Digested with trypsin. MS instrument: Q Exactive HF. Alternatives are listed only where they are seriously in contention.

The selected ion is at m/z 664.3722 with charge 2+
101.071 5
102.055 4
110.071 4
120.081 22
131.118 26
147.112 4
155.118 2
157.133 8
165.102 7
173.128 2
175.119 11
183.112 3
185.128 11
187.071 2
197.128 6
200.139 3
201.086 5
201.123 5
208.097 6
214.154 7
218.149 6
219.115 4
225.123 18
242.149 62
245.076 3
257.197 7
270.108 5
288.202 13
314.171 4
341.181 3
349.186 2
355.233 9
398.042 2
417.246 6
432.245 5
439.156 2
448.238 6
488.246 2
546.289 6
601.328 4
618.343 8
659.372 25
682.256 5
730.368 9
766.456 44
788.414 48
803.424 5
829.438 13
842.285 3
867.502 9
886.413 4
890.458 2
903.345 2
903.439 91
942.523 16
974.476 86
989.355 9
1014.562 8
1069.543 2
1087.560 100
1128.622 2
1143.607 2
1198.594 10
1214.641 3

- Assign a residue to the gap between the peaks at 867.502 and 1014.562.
  Observed 147.060, residue mass 147.068, matched to phenylalanine (F).

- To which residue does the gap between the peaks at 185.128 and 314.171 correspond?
  The separation is 129.043, consistent with glutamate (E) at residue mass 129.043.

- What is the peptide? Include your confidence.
  IAEFTPVLQGPR
Certainty: confident
Other candidates: none

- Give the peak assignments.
  766.456	y(7)
120.081	imm. F
175.119	y(1)
185.128	b(2)
867.502	y(8)
157.133	a(2)
1014.562	y(9)
101.071	imm. Q
314.171	b(3)
102.055	imm. E
1214.641	y(11)
1143.607	y(10)
Likely co-fragmented peptide: FC(cam)GWHDADLSGQGITEAK/3 at m/z 664.63, with y(1) 147.112, y(2) 218.149, y(4) 448.238, y(6) 618.343, y(8) 803.424, y(9) 890.458, b(8) 989.355